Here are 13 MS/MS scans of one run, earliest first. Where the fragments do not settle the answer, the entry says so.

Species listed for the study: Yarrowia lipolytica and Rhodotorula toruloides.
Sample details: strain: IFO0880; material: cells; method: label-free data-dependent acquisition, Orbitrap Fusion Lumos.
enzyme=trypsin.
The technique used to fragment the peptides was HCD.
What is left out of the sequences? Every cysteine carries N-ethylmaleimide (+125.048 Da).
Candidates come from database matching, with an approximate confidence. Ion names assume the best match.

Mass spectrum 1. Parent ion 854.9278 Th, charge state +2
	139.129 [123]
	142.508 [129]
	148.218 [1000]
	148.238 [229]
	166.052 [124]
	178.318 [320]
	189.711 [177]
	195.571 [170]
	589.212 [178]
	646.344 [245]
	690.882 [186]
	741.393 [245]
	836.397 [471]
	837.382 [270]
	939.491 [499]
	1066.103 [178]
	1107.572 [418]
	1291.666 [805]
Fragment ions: 741.393 [y7], 939.491 [y9 +PT], 1107.572 [y11 +PA], 1291.666 [y13 +PS], 646.344 [y13^2]
Match: TSAASPSPAPTPSSPPTR (weak)

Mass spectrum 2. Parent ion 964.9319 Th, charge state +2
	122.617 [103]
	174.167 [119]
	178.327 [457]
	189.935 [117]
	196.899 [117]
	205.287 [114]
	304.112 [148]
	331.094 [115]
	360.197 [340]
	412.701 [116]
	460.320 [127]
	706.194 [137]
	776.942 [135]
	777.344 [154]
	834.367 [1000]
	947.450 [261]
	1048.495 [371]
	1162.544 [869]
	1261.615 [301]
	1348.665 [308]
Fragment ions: 360.197 [y3 +GQR], 777.344 [y8], 834.367 [y9 +G], 947.450 [y10 +I], 1048.495 [y11 +T], 1162.544 [y12 +N], 1261.615 [y13 +V], 304.112 [b3 +SES]
Match: SESYNSVNTIGSSGAN[+0.9840]GQR (strong)
Elemental formula: C76H121N25O34
Cleavages seen: 8 of 18

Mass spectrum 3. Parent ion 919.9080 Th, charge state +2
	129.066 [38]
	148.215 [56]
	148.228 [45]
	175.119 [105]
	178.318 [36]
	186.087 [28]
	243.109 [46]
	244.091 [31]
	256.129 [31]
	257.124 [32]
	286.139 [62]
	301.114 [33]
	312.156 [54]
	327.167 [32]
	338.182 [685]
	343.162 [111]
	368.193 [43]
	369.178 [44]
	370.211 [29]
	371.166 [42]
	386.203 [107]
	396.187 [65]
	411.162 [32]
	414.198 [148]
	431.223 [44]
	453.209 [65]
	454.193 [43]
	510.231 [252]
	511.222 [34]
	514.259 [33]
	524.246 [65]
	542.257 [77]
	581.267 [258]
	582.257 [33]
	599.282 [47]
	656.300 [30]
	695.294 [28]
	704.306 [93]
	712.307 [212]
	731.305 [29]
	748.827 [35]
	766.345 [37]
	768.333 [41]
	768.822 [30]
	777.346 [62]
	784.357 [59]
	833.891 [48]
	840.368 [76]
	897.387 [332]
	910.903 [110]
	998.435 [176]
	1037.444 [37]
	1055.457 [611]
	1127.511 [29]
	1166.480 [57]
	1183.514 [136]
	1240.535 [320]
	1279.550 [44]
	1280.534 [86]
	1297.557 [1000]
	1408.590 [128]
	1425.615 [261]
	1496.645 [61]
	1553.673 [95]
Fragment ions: 175.119 [y1 +R], 338.182 [y2 +Y], 453.209 [y3 +D], 510.231 [y4 +G], 581.267 [y5 +A], 712.307 [y6 +M], 840.368 [y7 +Q], 897.387 [y8 +G], 998.435 [y9 +T], 1055.457 [y10 +G], 1183.514 [y11 +Q], 1240.535 [y12 +G], 1297.557 [y13 +G], 1425.615 [y14 +Q], 1496.645 [y15 +A], 748.827 [y15^2], 1553.673 [y16 +G], 777.346 [y16^2], 833.891 [y17^2 +L], 286.139 [b3 +N[+0.9840]GL], 343.162 [b4 +G], 414.198 [b5 +A], 542.257 [b6 +Q], 599.282 [b7 +G], 656.300 [b8 +G], 784.357 [b9 +Q], 1127.511 [b13], 1037.444 [y10-H2O], 1166.480 [y11-NH3], 1279.550 [y13-H2O], 1280.534 [y13-NH3], 1408.590 [y14-NH3], 704.306 [y14-H2O^2], 768.333 [y16-H2O^2], 768.822 [y16-NH3^2], 396.187 [b5-H2O], 524.246 [b6-H2O], 582.257 [b7-NH3], 766.345 [b9-H2O], 386.203 [a5], 514.259 [a6], 910.903 [precursor-H2O^2], 129.066 [int. GA], 186.087 [int. QG], 243.109 [int. QGG], 244.091 [int. AGD], 257.124 [int. GAQ], 370.211 [int. LGAQ], 371.166 [int. QGGQ]
Match: N[+0.9840]GLGAQGGQGTGQMAGDYR (very strong)
Elemental formula: C73H115N25O29S
Cleavages seen: 17 of 18

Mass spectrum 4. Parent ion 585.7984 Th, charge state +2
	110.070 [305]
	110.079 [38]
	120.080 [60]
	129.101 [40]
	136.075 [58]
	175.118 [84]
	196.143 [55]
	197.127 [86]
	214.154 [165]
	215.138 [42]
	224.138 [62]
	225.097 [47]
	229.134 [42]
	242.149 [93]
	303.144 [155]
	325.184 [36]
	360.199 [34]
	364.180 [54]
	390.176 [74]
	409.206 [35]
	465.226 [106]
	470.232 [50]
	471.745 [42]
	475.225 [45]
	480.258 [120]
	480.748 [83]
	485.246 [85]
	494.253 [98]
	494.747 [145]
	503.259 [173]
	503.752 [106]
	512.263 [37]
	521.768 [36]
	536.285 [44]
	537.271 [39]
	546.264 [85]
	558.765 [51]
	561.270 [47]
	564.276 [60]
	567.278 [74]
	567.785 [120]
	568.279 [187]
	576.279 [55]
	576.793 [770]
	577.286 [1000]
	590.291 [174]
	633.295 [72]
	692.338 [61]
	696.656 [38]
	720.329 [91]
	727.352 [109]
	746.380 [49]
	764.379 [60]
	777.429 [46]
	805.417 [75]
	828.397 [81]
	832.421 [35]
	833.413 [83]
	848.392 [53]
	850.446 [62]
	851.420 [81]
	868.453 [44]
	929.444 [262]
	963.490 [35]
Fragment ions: 303.144 [y2 +HF], 390.176 [y3 +S], 503.259 [y4 +L], 590.291 [y5 +S], 727.352 [y6 +H], 364.180 [y6^2], 828.397 [y7 +T], 929.444 [y8 +T], 465.226 [y8^2], 521.768 [y9^2 +L], 242.149 [b2 +QL], 868.453 [b8], 485.246 [y4-H2O], 224.138 [b2-H2O], 325.184 [b3-H2O], 564.276 [b5-NH3], 850.446 [b8-H2O], 851.420 [b8-NH3], 494.253 [b9-H2O^2], 494.747 [b9-NH3^2], 214.154 [a2], 576.793 [precursor-H2O^2], 577.286 [precursor-NH3^2], 197.127 [int. LT-H2O], 215.138 [int. LT], 225.097 [int. HS], 110.070 [imm H], 120.080 [imm F]
Match: QLTTHSLSHF (very strong)
Elemental formula: C52H79N15O16
Cleavages seen: 8 of 9

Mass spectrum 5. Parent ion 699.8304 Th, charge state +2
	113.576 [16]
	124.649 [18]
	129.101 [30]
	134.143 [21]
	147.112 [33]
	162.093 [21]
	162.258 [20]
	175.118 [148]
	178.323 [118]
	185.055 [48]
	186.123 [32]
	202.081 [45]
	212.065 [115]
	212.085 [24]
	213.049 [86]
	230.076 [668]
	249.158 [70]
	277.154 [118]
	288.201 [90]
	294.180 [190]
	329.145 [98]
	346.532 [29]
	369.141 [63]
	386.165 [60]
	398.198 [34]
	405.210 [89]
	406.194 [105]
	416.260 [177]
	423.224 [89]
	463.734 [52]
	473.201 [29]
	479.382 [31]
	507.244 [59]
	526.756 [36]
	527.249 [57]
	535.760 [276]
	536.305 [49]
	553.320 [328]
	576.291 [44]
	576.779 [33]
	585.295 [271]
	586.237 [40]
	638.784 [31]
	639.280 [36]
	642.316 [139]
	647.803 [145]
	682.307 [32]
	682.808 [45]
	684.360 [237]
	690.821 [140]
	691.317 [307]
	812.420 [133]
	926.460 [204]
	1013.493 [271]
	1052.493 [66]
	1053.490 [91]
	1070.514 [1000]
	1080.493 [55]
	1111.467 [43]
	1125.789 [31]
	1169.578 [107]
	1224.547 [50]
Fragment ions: 175.118 [y1 +R], 288.201 [y2 +I], 416.260 [y3 +Q], 553.320 [y4 +H], 684.360 [y5 +M], 812.420 [y6 +Q], 926.460 [y7 +N], 463.734 [y7^2], 1013.493 [y8 +S], 507.244 [y8^2], 1070.514 [y9 +G], 535.760 [y9^2], 1169.578 [y10 +V], 585.295 [y10^2], 642.316 [y11^2 +N], 230.076 [b2 +DN], 329.145 [b3 +V], 386.165 [b4 +G], 473.201 [b5 +S], 1224.547 [b11], 398.198 [y6-NH3^2], 1052.493 [y9-H2O], 1053.490 [y9-NH3], 526.756 [y9-H2O^2], 527.249 [y9-NH3^2], 576.291 [y10-H2O^2], 576.779 [y10-NH3^2], 212.065 [b2-H2O], 213.049 [b2-NH3], 369.141 [b4-NH3], 202.081 [a2], 690.821 [precursor-H2O^2], 691.317 [precursor-NH3^2]
Match: DNVGSNQMHQIR (very strong)
Elemental formula: C55H91N21O20S
Cleavages seen: 11 of 11

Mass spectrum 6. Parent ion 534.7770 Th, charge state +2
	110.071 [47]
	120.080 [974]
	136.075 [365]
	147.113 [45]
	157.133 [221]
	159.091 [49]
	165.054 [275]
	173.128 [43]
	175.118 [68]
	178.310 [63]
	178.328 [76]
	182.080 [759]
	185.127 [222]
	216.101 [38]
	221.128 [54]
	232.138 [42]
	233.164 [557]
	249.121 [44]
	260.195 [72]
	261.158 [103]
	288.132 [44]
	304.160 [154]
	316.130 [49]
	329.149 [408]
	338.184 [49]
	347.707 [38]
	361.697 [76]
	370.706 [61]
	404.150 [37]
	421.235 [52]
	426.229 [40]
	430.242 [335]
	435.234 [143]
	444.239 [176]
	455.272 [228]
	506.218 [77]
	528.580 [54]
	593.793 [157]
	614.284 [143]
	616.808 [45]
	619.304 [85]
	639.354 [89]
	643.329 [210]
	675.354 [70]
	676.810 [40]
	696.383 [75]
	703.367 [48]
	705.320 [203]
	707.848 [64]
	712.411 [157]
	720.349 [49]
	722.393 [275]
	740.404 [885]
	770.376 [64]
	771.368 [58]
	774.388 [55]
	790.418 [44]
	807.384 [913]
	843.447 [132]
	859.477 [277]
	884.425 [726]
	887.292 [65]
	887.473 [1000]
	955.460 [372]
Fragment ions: 182.080 [y1 +Y], 329.149 [y2 +F], 614.284 [y5 +PST], 770.376 [y6 +R], 884.425 [y7 +N], 955.460 [y8 +A], 185.127 [b2 +LA], 455.272 [b4 +NR], 639.354 [b6 +PS], 740.404 [b7 +T], 370.706 [b7^2], 887.473 [b8 +F], 444.239 [b8^2], 722.393 [b7-H2O], 361.697 [b7-H2O^2], 435.234 [b8-H2O^2], 157.133 [a2], 712.411 [a7], 859.477 [a8], 221.128 [int. TF-CO], 249.121 [int. TF], 120.080 [imm F], 136.075 [imm Y]
Match: LANRPSTFY (very strong)
Elemental formula: C49H73N13O14
Cleavages seen: 7 of 8

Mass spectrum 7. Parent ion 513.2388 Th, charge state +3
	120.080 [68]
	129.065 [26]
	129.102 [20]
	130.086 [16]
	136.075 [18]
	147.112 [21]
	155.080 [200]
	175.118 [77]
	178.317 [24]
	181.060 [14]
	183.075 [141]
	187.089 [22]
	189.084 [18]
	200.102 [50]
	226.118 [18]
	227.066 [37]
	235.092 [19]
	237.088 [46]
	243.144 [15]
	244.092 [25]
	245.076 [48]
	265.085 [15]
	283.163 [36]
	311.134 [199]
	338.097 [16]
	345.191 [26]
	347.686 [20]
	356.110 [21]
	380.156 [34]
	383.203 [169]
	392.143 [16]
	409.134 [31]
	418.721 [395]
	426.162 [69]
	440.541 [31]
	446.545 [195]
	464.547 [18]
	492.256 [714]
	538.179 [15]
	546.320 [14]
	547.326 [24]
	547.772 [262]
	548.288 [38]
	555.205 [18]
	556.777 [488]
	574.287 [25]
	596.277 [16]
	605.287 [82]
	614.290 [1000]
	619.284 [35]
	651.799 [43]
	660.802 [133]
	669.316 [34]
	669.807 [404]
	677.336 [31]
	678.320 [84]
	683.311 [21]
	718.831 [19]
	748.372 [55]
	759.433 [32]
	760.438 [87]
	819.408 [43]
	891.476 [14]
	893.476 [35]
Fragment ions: 175.118 [y1 +R], 283.163 [y4^2 +SFR], 347.686 [y5^2 +E], 383.203 [y6^2 +A], 418.721 [y7^2 +A], 492.256 [y8^2 +F], 556.777 [y9^2 +E], 614.290 [y10^2 +D], 678.320 [y11^2 +Q], 183.075 [b2 +[-18.0106]-EA], 311.134 [b3 +Q], 426.162 [b4 +D], 555.205 [b5 +E], 548.288 [y4-NH3], 677.336 [y5-NH3], 748.372 [y6-NH3], 819.408 [y7-NH3], 547.772 [y9-H2O^2], 605.287 [y10-H2O^2], 669.316 [y11-H2O^2], 669.807 [y11-NH3^2], 409.134 [b4-NH3], 538.179 [b5-NH3], 155.080 [a2], 200.102 [int. AQ], 227.066 [int. DE-H2O], 244.092 [int. QD], 245.076 [int. DE], 392.143 [int. DEF], 120.080 [imm F]
Match: [-18.0106]-EAQDEFAAESFRR (moderate)

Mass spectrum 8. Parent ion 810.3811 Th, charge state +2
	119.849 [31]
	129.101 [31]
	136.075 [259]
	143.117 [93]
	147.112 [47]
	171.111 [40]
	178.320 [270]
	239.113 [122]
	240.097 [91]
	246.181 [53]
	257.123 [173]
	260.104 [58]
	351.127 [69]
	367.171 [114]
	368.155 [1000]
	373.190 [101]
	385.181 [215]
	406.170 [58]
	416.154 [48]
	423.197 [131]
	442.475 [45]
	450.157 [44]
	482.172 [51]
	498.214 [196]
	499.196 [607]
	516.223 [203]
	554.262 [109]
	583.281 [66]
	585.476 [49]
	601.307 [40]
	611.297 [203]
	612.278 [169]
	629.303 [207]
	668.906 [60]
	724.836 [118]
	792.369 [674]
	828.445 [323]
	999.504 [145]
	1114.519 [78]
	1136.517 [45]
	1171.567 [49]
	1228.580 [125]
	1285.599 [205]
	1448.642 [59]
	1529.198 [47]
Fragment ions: 147.112 [y1 +K], 246.181 [y2 +V], 828.445 [y7], 999.504 [y9 +GN], 1171.567 [y11 +GD], 1228.580 [y12 +G], 1285.599 [y13 +G], 724.836 [y14^2 +Y], 171.111 [b2 +GI], 129.101 [y1-H2O], 373.190 [b4-H2O], 143.117 [a2], 136.075 [imm Y]
Match: GIYGGGDGNPNEEIVK isolated at M+1 (strong)
Elemental formula: C69H107N19O26
Cleavages seen: 8 of 15

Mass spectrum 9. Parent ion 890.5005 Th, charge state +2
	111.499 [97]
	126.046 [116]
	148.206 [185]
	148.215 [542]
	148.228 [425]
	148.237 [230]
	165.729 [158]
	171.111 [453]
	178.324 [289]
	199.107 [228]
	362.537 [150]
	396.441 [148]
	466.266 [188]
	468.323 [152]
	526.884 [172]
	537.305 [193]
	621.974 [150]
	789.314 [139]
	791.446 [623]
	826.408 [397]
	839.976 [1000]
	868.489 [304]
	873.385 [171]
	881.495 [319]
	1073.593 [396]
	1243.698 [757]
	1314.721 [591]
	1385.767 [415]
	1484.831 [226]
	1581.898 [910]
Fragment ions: 1073.593 [y10], 1243.698 [y12 +GI], 1314.721 [y13 +A], 1385.767 [y14 +A], 1484.831 [y15 +V], 1581.898 [y16 +P], 791.446 [y16^2], 839.976 [y17^2 +P], 199.107 [b2 +TP], 466.266 [b5 +PVA], 537.305 [b6 +A], 171.111 [a2], 881.495 [precursor-H2O^2]
Match: TPPVAAGIEVARPTVSSK (strong)
Elemental formula: C78H134N22O25
Cleavages seen: 7 of 17

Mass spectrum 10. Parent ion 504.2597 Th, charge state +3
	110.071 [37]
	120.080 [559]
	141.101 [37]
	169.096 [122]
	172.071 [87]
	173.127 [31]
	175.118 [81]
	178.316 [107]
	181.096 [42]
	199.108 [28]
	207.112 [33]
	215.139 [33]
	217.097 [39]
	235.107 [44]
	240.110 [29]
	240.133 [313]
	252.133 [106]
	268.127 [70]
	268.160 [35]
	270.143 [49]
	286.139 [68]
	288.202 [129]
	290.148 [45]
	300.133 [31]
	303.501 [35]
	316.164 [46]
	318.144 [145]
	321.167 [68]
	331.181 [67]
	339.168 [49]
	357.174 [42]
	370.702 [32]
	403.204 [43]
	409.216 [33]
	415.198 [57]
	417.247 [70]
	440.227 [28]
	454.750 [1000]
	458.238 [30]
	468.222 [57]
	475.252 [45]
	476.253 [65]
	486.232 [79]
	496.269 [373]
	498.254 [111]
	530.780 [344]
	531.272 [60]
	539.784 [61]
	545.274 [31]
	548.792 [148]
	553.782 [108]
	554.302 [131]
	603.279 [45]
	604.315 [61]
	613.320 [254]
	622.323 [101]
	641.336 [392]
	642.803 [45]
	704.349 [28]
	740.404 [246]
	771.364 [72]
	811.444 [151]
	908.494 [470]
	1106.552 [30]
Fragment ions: 175.118 [y1 +R], 288.202 [y2 +I], 417.247 [y3 +E], 554.302 [y4 +H], 641.336 [y5 +S], 321.167 [y5^2], 740.404 [y6 +V], 370.702 [y6^2], 811.444 [y7 +A], 908.494 [y8 +P], 454.750 [y8^2], 496.269 [y9^2 +T[-18.0106]], 539.784 [y10^2 +S], 613.320 [y11^2 +F], 409.216 [y11^3], 286.139 [b3 +DGI], 603.279 [b6 +FST[-18.0106]], 771.364 [b8 +PA], 530.780 [y10-H2O^2], 531.272 [y10-NH3^2], 604.315 [y11-H2O^2], 268.127 [b3-H2O], 415.198 [b4-H2O], 498.254 [precursor-H2O^3], 141.101 [int. PA-CO], 169.096 [int. PA], 181.096 [int. T[-18.0106]P], 207.112 [int. FS-CO], 217.097 [int. FS-H2O], 235.107 [int. FS], 252.133 [int. T[-18.0106]PA], 300.133 [int. FST[-18.0106]-H2O], 318.144 [int. FST[-18.0106]], 339.168 [int. ST[-18.0106]PA], 110.071 [imm H], 120.080 [imm F]
Match: DGIFST[-18.0106]PAVSHEIR (strong)
Elemental formula: C67H103N19O21
Cleavages seen: 11 of 13

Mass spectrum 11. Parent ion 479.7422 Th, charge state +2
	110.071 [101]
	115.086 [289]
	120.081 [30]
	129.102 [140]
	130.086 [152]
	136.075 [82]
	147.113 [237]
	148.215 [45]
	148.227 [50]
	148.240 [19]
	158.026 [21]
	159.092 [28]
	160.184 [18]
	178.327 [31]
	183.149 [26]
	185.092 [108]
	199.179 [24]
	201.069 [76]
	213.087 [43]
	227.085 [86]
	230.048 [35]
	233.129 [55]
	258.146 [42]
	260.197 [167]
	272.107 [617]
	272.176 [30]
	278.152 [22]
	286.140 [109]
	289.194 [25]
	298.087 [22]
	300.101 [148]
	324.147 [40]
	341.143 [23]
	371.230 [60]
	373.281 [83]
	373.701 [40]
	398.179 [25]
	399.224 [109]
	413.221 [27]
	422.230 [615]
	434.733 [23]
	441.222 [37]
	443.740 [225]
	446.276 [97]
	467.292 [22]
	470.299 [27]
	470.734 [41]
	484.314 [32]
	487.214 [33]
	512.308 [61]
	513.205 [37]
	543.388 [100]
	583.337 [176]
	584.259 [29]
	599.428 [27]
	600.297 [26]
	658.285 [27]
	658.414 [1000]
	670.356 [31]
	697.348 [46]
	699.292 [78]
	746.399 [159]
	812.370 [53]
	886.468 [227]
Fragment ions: 147.113 [y1 +K], 260.197 [y2 +L], 446.276 [y3 +W], 583.337 [y4 +H], 746.399 [y5 +Y], 373.701 [y5^2], 422.230 [y6^2 +P], 213.087 [b2 +DP], 513.205 [b4 +YH], 699.292 [b5 +W], 812.370 [b6 +L], 129.102 [y1-H2O], 130.086 [y1-NH3], 341.143 [b5-H2O^2], 185.092 [a2], 470.734 [precursor-H2O^2], 584.259 [int. PYHW], 600.297 [int. YHWL], 697.348 [int. PYHWL], 110.071 [imm H], 136.075 [imm Y], 159.092 [imm W]
Match: DPYHWLK (very strong)
Elemental formula: C47H63N11O11
Cleavages seen: 6 of 6

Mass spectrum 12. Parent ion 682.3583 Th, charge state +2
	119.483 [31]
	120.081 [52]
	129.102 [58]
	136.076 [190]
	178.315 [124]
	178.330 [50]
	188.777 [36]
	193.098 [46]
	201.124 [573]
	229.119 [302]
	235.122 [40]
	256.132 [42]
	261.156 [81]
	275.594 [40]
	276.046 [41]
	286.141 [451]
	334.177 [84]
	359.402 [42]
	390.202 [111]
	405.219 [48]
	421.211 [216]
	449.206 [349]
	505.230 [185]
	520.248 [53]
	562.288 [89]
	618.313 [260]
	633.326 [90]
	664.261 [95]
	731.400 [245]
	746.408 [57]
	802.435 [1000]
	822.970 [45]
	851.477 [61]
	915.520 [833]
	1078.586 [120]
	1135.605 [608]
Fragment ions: 261.156 [y2 +NK], 390.202 [y3 +E], 505.230 [y4 +D], 618.313 [y5 +L], 731.400 [y6 +I], 802.435 [y7 +A], 915.520 [y8 +I], 1078.586 [y9 +Y], 1135.605 [y10 +G], 229.119 [b2 +DL], 286.141 [b3 +G], 449.206 [b4 +Y], 562.288 [b5 +I], 633.326 [b6 +A], 746.408 [b7 +I], 129.102 [y1-H2O], 201.124 [a2], 421.211 [a4], 334.177 [int. LGY], 136.076 [imm Y]
Match: DLGYIAILDENK (very strong)
Elemental formula: C61H98N14O21
Cleavages seen: 9 of 11

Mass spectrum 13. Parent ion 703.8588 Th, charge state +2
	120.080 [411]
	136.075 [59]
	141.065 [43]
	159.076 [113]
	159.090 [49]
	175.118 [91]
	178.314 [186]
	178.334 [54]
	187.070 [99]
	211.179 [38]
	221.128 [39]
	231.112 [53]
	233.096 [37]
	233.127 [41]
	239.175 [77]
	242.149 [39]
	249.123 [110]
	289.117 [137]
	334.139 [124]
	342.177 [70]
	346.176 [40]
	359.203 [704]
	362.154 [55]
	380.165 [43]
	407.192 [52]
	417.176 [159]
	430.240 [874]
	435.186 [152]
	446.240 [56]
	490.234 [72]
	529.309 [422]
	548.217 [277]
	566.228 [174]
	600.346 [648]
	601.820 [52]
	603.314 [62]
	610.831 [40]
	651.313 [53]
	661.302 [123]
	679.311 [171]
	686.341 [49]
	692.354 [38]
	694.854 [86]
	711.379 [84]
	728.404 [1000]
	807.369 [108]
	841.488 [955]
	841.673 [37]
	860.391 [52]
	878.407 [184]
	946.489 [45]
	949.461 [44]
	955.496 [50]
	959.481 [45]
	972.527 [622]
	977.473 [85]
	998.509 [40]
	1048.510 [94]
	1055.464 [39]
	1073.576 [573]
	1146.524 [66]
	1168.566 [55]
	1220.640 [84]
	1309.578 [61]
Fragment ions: 175.118 [y1 +R], 359.203 [y3 +PS], 430.240 [y4 +A], 529.309 [y5 +V], 600.346 [y6 +A], 728.404 [y7 +Q], 841.488 [y8 +L], 972.527 [y9 +M], 1073.576 [y10 +T], 1220.640 [y11 +F], 610.831 [y11^2], 187.070 [b2 +N[+0.9840]A], 334.139 [b3 +F], 435.186 [b4 +T], 566.228 [b5 +M], 679.311 [b6 +L], 807.369 [b7 +Q], 878.407 [b8 +A], 977.473 [b9 +V], 1048.510 [b10 +A], 342.177 [y3-NH3], 711.379 [y7-NH3], 955.496 [y9-NH3], 601.820 [y11-H2O^2], 417.176 [b4-H2O], 548.217 [b5-H2O], 661.302 [b6-H2O], 860.391 [b8-H2O], 159.076 [a2], 407.192 [a4], 651.313 [a6], 694.854 [precursor-H2O^2], 221.128 [int. FT-CO], 231.112 [int. FT-H2O], 233.096 [int. TM], 242.149 [int. LQ], 249.123 [int. FT], 346.176 [int. TML], 362.154 [int. FTM-H2O], 380.165 [int. FTM], 120.080 [imm F]
Match: N[+0.9840]AFTMLQAVAPSR (very strong)
Elemental formula: C61H99N17O19S
Cleavages seen: 10 of 12